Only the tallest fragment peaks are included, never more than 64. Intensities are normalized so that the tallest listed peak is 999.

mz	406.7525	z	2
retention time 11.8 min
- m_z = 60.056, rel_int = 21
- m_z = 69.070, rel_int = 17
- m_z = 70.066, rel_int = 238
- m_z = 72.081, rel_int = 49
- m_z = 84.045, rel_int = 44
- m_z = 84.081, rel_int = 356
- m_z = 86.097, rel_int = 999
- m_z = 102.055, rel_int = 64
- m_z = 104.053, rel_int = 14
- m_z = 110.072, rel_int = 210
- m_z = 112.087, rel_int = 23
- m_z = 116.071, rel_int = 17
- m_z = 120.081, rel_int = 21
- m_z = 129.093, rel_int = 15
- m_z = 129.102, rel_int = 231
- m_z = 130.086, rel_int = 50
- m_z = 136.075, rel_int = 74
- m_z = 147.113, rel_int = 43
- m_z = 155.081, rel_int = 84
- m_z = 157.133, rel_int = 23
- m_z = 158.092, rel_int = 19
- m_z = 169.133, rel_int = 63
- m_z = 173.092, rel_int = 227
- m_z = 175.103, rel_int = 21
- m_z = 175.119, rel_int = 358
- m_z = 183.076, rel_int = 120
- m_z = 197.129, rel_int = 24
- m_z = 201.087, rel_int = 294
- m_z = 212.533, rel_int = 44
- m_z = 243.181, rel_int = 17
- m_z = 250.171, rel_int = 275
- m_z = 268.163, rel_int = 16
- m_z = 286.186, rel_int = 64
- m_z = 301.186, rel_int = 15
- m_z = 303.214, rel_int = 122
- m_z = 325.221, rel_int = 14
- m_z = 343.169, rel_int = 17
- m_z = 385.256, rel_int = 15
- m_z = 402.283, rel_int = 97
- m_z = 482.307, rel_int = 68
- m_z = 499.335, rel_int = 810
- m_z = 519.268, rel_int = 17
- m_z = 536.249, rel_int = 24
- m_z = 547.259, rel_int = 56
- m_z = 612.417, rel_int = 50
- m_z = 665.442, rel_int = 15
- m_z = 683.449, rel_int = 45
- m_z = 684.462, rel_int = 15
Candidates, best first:
1. EALPVKR (65%)
2. EAIPVKR (30%)
Observed mass: 811.490 Da
Explained peaks (best match):
| m/z | ion |
|---|---|
| 70.066 | P immonium |
| 72.081 | V immonium |
| 84.045 | E-H2O immonium |
| 84.081 | K-NH3 immonium |
| 86.097 | L/I immonium |
| 102.055 | a1+ |
| 112.087 | R-NH3 immonium |
| 158.092 | y1-NH3+ |
| 169.133 | int. PV-CO |
| 173.092 | a2+ |
| 175.119 | y1+ |
| 183.076 | b2-H2O+ |
| 197.129 | int. PV |
| 201.087 | b2+ |
| 250.171 | y4++ |
| 286.186 | y2-NH3+ |
| 303.214 | y2+ |
| 325.221 | int. PVK |
| 385.256 | y3-NH3+ |
| 402.283 | y3+ |
| 482.307 | y4-NH3+ |
| 499.335 | y4+ |
| 612.417 | y5+ |

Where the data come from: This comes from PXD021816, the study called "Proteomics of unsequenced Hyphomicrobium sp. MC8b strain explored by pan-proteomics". Sample organism: Hyphomicrobium sp. MC8b. Proteins were digested with trypsin. Acquisition was done on Q Exactive HF.